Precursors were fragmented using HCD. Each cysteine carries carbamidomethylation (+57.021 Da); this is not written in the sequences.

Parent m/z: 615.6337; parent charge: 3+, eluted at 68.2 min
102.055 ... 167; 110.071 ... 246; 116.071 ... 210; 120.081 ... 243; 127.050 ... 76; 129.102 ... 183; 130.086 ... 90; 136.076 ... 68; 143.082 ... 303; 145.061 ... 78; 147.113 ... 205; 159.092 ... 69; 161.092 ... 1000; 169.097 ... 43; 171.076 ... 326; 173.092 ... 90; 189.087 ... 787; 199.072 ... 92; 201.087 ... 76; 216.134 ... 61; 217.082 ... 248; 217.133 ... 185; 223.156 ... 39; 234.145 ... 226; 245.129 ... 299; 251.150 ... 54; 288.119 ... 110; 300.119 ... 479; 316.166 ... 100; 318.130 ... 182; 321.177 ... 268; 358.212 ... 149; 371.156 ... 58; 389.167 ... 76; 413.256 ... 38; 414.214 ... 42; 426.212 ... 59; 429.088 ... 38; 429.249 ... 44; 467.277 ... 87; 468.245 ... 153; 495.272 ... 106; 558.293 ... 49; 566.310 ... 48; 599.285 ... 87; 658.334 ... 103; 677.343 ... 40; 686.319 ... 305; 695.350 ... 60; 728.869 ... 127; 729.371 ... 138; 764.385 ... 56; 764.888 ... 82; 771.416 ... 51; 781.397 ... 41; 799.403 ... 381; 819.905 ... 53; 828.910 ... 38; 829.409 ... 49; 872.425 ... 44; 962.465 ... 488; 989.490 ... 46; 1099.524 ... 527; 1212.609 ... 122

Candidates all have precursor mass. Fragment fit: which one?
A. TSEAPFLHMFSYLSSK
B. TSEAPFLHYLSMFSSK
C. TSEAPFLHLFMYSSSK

B
Looking at matched b and y ions, we get 14 for A, 18 for B and 14 for C.

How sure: 0.99
Marked peaks:
161.092 y3(2+)
189.087 b2
1099.524 y9
962.465 y8
300.119 b3-18
799.403 y7
171.076 b2-18
686.319 y6
245.129 int PF
321.177 y3
217.082 int SE
110.071 Imm-H
120.081 Imm-F
234.145 y2
147.113 y1
217.133 int PF-28
129.102 y1-18
318.130 b3
102.055 Imm-E
468.245 y4
358.212 int PFL
729.371 y12(2+) isotope
728.869 y12(2+)
1212.609 y10
288.119 int SEA
495.272 int PFLH
658.334 int PFLHY
316.166 int APF
199.072 int SE-18
173.092 int EA-28
130.086 y1-17
599.285 y5
764.888 y13(2+) isotope
201.087 int EA
389.167 b4
136.076 Imm-Y
216.134 y2-18
371.156 b4-18
764.385 y13(2+)
251.150 int LH
819.905 y14-18(2+)
771.416 int PFLHYL
829.409 y14(2+) isotope
429.249 int APFL
872.425 y15(2+)
169.097 int AP
414.214 int LHY
781.397 y7-18
223.156 int LH-28
828.910 y14(2+)